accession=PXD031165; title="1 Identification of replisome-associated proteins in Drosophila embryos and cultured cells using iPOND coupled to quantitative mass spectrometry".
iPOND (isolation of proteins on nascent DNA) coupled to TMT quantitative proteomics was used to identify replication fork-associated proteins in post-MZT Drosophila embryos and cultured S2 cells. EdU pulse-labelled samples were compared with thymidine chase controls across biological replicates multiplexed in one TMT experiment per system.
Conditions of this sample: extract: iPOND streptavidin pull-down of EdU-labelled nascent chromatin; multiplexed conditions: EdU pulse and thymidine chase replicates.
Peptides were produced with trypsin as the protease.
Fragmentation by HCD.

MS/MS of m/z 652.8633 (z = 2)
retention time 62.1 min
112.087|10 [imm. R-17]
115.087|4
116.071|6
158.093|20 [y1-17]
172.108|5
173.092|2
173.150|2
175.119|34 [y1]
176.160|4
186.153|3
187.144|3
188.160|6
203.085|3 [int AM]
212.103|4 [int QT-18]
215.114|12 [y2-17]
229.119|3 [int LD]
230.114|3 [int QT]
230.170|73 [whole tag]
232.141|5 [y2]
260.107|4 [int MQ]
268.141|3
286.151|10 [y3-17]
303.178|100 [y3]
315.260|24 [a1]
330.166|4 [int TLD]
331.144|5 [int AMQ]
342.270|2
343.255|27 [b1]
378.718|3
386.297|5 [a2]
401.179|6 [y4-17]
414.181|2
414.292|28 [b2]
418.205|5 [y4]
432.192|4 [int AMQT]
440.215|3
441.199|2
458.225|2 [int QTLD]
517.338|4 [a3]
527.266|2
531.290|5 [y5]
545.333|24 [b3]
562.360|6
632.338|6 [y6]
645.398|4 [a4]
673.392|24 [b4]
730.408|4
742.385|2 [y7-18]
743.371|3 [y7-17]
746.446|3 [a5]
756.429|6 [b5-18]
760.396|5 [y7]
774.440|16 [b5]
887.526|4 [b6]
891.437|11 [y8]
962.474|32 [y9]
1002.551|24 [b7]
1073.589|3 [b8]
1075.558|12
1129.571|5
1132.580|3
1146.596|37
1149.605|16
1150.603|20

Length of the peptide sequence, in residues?
10 amino acid residues.

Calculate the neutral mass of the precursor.
In daltons, 1303.712, from (m/z − 1.00728) × 2.

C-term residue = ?
R = arginine.

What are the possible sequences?
[+229.1629]-IAMQTLDAGR
Conf.: almost certain, 99%